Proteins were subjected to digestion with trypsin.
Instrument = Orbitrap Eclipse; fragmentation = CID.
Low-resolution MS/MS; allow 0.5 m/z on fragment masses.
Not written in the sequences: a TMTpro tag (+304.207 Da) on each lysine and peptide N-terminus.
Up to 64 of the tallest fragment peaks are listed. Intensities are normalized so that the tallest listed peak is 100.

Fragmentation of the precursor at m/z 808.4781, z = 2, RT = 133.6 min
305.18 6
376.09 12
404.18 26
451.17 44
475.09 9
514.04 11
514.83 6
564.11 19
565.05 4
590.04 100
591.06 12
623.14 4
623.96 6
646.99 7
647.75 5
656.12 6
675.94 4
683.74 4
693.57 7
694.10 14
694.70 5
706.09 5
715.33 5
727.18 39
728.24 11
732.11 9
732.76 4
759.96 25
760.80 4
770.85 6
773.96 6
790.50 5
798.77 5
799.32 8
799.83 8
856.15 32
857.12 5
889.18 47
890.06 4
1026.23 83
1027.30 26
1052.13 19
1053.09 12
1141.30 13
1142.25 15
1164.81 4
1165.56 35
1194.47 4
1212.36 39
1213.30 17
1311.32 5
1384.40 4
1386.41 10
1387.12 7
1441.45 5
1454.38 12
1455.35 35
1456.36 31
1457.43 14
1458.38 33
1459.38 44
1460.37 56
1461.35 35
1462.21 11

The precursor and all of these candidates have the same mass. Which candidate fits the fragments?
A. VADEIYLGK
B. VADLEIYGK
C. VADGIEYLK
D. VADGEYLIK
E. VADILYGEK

C

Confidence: 0.99
Labelled peaks:
a1 376.09
b1 404.18
y1 451.17
b2 475.09
y6(2+) 514.04
y2 564.11
y2 M+1 565.05
b3 590.04
b3 M+1 591.06
b4 646.99
y3 727.18
y3 M+1 728.24
a5 732.11
b5 759.96
b5 M+1 760.80
precursor-H2O(2+) 799.32
y4 856.15
y4 M+1 857.12
b6 889.18
b6 M+1 890.06
y6 1026.23
y6 M+1 1027.30
b7 1052.13
b7 M+1 1053.09
y7 1141.30
b8 1165.56
y8-H2O 1194.47
y8 1212.36
y8 M+1 1213.30